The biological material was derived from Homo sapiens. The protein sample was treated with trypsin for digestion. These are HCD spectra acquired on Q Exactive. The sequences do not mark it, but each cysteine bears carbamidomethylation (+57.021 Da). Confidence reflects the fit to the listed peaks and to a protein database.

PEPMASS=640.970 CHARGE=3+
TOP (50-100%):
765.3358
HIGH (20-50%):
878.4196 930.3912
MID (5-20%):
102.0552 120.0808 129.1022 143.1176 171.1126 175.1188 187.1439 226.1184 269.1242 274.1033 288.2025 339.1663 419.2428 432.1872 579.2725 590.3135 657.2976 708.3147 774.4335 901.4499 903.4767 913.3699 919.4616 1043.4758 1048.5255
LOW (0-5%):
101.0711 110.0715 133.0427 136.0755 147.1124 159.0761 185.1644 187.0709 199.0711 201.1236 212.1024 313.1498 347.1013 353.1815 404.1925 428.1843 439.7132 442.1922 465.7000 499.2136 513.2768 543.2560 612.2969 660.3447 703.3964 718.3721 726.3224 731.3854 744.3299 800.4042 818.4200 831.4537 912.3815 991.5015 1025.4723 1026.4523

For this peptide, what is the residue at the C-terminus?
It is arginine (R).

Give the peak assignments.
175.1188 y1 +R, 288.2025 y2 +I, 419.2428 y3 +M, 579.2725 y4 +C, 708.3147 y5 +E, 765.3358 y6 +G, 878.4196 y7 +L, 439.7132 y7^2+, 991.5015 y8 +L, 1048.5255 y9 +G, 212.1024 b2 +NP, 269.1242 b3 +G, 432.1872 b4 +Y, 657.2976 b6 +PQ, 744.3299 b7 +S, 930.3912 b9 +EG, 1043.4758 b10 +L, 726.3224 b7-H2O, 912.3815 b9-H2O, 913.3699 b9-NH3, 1025.4723 b10-H2O, 1026.4523 b10-NH3, 404.1925 a4, 143.1176 int. GL-CO, 159.0761 int. EG-CO, 171.1126 int. GL, 187.0709 int. EG, 226.1184 int. PQ, 274.1033 int. SEG, 313.1498 int. PQS, 347.1013 int. GEC, 442.1922 int. PQSE, 499.2136 int. PQSEG, 543.2560 int. PGYPQ, 612.2969 int. PQSEGL, 101.0711 imm(Q), 102.0552 imm(E), 133.0427 imm(C(cam)), 136.0755 imm(Y)

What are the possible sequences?
NPGYPQSEGLLGECMIR
Certainty: 99%

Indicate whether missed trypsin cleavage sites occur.
Zero.

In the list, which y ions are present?
y1, y2, y3, y4, y5, y6, y7, y8 and y9.

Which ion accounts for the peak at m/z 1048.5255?
Identity of m/z 1048.5255: y9 - the last 9 residues (GLLGECMIR), charge 1+.

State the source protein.
Endophilin-A2 (SH3GL1, Q99961), residues 83 to 99.